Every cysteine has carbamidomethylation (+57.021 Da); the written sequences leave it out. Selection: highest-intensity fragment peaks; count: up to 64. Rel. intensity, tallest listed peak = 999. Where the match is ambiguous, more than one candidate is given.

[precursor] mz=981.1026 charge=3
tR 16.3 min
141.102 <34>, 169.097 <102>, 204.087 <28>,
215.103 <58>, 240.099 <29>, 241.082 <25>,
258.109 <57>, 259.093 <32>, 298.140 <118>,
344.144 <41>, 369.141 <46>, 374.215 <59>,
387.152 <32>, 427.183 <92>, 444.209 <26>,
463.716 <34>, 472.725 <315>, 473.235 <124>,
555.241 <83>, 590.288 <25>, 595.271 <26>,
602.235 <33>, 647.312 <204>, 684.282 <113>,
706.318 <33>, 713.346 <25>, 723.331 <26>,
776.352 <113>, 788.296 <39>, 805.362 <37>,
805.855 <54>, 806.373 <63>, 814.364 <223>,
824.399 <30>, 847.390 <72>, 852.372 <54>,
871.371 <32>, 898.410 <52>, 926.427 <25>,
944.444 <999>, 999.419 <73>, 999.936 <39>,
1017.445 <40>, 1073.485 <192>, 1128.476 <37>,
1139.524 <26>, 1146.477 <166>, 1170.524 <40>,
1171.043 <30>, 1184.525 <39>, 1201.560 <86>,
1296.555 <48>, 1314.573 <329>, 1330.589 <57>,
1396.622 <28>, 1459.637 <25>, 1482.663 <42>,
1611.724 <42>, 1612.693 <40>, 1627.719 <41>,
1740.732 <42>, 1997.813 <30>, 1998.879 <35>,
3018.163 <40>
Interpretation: VDEEEGEKTEPAPAEEQEPAEGTDQAR - very high
Modified residues: none; Formula: C119H185N33O54; Error: +3.9 ppm; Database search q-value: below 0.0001; Protein match: A-kinase anchor protein 12 (Akap12, Q9WTQ5); Residues the ladder does not order: V1-D2, G6-E7, K8-T9, P11-A12, T23-D24, Q25-R27
Peak assignments: 944.444 y9 | 1314.573 b12 | 472.725 y9(2+) | 814.364 y15(2+) | 647.312 y6 | 1073.485 y10 | 1146.477 b10 | 298.140 internal EPA | 684.282 internal PAEEQE | 776.352 y7 | 169.097 internal PA | 427.183 internal PAEE | 1201.560 y11 | 555.241 internal PAEEQ | 999.419 b18(2+) | 847.390 y8 | 374.215 y3 | 215.103 b2 | 1330.589 y12 | 258.109 internal EQ | 805.855 y15-NH3(2+) | 898.410 y17(2+) | 1296.555 b12-H2O | 369.141 internal EEQ-H2O | 1482.663 b14 | 1611.724 b15 | 1740.732 b16 | 344.144 b3 | 1627.719 y15 | 1170.524 y22(2+) | 1017.445 b9 | 1184.525 y11-NH3 | 788.296 b7 | 805.362 y15-H2O(2+) | 1128.476 b10-H2O | 463.716 y9-H2O(2+) | 141.102 internal PA-CO | 706.318 b13(2+) | 602.235 b5 | 259.093 internal EE | 387.152 internal EEQ | 240.099 internal EQ-H2O | 595.271 internal PAPAEE | 444.209 internal EGEK | 1459.637 y13 | 241.082 internal EE-H2O | 590.288 y5 | 926.427 y9-H2O

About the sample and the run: Biological source: Mus musculus. Conditions of this sample: material: primary myoblasts; genotype: floxed control (Tnf flox); time: 2 days differentiation; extract: cytoplasmic protein fraction. Proteins were subjected to digestion with trypsin. How were the spectra acquired? On Orbitrap Exploris 480, using HCD.